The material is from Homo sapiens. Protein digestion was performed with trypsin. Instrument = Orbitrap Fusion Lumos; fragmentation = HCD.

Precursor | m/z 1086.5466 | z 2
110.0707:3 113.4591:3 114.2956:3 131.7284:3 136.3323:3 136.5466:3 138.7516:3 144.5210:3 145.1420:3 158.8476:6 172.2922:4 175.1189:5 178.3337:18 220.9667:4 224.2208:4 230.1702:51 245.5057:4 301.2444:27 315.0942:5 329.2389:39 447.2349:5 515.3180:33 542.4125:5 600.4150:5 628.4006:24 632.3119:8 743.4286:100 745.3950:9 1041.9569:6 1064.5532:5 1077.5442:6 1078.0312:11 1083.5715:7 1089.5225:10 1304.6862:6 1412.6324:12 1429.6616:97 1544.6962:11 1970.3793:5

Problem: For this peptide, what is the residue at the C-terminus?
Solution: Residue: arginine (R).

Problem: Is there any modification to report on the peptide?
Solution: Yes, the peptide is modified: a TMT 6/10/11-plex tag on the N-terminus.

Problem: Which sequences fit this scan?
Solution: [+229.1629]-VWLDPNETNEIANANSR
Posterior probability: 99%

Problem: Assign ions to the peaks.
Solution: 175.1189 (y1) | 447.2349 (y4) | 632.3119 (y6) | 745.3950 (y7) | 1089.5225 (y10) | 1429.6616 (y13) | 1544.6962 (y14) | 329.2389 (b1) | 515.3180 (b2) | 628.4006 (b3) | 743.4286 (b4) | 1083.5715 (b7) | 1412.6324 (y13-NH3) | 301.2444 (a1) | 1077.5442 (p-H2O++) | 1078.0312 (p-NH3++) | 230.1702 (intact tag)

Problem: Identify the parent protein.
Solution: Large ribosomal subunit protein eL19 (RPL19, P84098), residues 22 to 38.

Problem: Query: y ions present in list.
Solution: y1, y4, y6, y7, y10, y13 and y14.